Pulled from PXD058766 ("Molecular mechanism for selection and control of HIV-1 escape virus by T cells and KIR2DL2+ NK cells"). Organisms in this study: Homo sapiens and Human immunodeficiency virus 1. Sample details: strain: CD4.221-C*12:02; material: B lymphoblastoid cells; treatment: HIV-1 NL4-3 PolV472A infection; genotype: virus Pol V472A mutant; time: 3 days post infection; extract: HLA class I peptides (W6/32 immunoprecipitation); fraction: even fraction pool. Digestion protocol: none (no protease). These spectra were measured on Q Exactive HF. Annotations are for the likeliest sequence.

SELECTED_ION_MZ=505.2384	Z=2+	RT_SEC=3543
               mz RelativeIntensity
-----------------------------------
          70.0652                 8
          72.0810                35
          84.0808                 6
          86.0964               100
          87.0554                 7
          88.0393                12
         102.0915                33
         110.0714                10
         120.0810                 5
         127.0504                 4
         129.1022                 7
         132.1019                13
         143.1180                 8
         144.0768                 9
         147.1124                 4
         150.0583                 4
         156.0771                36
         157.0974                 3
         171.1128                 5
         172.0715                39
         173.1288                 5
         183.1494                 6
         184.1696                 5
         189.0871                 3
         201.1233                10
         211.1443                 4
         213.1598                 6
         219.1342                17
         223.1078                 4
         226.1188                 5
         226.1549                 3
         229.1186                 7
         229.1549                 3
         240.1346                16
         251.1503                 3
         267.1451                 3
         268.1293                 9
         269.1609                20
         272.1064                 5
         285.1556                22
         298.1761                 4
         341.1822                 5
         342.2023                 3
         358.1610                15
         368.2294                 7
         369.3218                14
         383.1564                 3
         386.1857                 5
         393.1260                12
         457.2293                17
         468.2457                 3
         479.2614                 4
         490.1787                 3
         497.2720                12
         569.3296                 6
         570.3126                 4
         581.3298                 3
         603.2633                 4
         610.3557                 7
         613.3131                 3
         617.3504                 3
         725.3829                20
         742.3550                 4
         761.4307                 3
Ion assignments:
  132.1019 y1
  219.1342 y2
  189.0871 b2
  603.2633 b6
  201.1233 y2-18
  268.1293 b3-18
  70.0652 Imm-P
  86.0964 Imm-L/I
Proposed peptide: STPETSSTSL, probability 90%
Mods: none
Elemental formula: C40H68N10O20
Monoisotopic mass: 1008.4611 Da
Mass error: +1.1 ppm
Explained intensity: 25%
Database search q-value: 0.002
Protein match: Migration and invasion-inhibitory protein (MIIP, Q5JXC2)
Position in protein: 53-62
Neutral mass: 1008.462 Da
Residues the ladder does not order: S1-T2, P3-S6, S7-T8